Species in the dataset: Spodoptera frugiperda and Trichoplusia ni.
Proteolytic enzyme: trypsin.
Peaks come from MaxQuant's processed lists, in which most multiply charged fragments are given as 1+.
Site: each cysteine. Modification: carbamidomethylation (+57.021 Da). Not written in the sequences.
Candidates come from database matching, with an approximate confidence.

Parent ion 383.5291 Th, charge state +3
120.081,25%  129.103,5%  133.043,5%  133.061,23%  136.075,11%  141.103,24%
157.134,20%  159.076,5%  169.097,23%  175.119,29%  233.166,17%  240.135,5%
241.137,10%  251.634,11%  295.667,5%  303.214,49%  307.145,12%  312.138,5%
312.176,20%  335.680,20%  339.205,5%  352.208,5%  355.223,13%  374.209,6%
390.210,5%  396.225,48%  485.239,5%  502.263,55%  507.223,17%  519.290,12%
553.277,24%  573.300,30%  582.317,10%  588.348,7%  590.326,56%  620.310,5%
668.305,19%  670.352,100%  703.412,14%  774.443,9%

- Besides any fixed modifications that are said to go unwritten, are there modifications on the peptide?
  None to report.

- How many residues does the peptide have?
  10 residues long.

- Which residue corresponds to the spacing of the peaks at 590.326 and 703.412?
  The gap equals 113.086 and corresponds to leucine or isoleucine (L/I), which has a residue mass of 113.084.

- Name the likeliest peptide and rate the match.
  DCVAIATDKR
Match confidence: almost certain, 99%

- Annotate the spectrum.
  590.326 = y5; 502.263 = y4-NH3; 303.214 = y2; 573.300 = y5-NH3; 175.119 = y1; 703.412 = y6; 519.290 = y4; 251.634 = y4-NH3(2+); 774.443 = y7; 133.043 = immonium C(cam); 295.667 = y5(2+); 352.208 = y6(2+)